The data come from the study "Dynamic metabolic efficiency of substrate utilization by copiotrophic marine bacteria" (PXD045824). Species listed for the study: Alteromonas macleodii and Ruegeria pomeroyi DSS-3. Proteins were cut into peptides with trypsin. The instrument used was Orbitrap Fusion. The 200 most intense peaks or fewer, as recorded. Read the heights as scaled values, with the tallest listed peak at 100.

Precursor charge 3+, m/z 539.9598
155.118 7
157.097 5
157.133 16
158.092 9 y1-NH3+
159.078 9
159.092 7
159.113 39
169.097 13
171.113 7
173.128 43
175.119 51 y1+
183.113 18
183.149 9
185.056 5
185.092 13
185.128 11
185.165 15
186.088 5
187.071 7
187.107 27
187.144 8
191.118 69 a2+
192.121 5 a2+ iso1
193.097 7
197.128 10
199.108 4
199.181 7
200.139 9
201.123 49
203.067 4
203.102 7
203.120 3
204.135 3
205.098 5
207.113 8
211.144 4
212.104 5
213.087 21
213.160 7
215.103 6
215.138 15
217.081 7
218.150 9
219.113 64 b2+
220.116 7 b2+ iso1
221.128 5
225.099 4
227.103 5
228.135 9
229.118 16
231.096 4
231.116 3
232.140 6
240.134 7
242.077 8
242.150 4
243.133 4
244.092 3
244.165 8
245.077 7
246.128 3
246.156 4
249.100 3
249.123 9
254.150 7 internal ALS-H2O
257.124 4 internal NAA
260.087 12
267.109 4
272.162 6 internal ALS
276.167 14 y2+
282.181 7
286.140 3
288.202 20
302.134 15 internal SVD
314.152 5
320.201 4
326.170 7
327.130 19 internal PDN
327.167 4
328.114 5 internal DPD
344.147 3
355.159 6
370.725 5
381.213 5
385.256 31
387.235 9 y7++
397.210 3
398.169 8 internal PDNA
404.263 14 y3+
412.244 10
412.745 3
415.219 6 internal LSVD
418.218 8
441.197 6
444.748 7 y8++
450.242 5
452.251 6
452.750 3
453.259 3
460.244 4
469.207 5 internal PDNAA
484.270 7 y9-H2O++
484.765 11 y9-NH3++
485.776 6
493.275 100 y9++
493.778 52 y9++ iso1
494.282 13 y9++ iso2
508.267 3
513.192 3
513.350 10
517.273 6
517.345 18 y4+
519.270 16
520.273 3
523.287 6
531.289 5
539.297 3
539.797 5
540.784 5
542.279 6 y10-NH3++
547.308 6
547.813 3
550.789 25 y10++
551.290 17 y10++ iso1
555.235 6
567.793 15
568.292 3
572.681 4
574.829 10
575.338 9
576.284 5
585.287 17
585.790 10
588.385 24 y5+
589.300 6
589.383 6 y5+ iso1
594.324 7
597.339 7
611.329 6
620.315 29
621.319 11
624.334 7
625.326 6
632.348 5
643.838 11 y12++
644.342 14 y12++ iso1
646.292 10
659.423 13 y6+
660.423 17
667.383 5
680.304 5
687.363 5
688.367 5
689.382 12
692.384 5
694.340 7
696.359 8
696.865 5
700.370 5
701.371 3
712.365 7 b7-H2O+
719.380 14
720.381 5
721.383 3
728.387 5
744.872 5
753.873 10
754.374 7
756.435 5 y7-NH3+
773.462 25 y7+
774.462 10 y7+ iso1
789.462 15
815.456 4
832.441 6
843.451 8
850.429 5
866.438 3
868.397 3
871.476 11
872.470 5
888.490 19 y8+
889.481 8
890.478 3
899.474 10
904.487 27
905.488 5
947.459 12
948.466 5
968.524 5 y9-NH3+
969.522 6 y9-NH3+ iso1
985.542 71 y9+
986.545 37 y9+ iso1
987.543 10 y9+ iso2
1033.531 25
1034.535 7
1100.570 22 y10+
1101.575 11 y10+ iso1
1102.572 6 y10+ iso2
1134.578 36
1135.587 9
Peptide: FALSVDPDNAALKTR - confident, 99%
PTMs: none | Monoisotopic mass: 1616.8522 Da | Bonds covered: 12 of 14 | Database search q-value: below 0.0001 | Precursor neutral mass: 1616.858 Da
Likely co-fragmented peptide: IDGSLTEDEFKPLR (3+, m/z 540.61): 229.118 b2+; 286.140 b3+; 288.202 y2+; 385.256 y3+; 513.350 y4+; 660.423 y5+; 789.462 y6+; 904.487 y7+; 1033.531 y8+; 1134.578 y9+